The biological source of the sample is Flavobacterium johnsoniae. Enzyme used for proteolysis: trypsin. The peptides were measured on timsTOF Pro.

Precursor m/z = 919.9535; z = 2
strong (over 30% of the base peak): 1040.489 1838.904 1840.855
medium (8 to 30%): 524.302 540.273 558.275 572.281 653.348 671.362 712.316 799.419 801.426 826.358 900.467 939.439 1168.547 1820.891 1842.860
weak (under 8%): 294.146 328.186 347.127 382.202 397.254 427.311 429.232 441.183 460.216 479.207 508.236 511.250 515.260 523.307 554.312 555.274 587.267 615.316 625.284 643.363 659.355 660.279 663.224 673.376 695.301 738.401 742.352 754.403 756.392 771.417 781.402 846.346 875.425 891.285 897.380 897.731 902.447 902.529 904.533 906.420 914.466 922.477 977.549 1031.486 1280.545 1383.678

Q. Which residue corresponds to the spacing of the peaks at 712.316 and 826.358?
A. The spacing of 114.042 matches asparagine (N), whose residue mass is 114.043.

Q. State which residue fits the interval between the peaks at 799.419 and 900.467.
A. Delta = 101.048; match: threonine (T) (residue mass 101.048).

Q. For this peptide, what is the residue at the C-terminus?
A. Lysine (K)

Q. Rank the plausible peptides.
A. VLDETLQTLNSDYEAK (0.99)

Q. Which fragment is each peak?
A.
328.186 b3
540.273 b5-18
558.275 b5
625.284 y5
643.363 a6
653.348 b6-18
671.362 b6
712.316 y6
781.402 b7-18
799.419 b7
826.358 y7
900.467 b8
939.439 y8
1040.489 y9
1168.547 y10
1838.904 precursor

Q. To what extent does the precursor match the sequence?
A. Theory gives m/z 919.9545; the error is then -1.1 ppm.

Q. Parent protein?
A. GH3 auxin-responsive promoter (BKM63_09560, A0A1J7BTH4), residues 435 to 450; number of other genes with the same peptide: 1.

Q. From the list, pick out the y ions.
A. y5, y6, y7, y8, y9 and y10.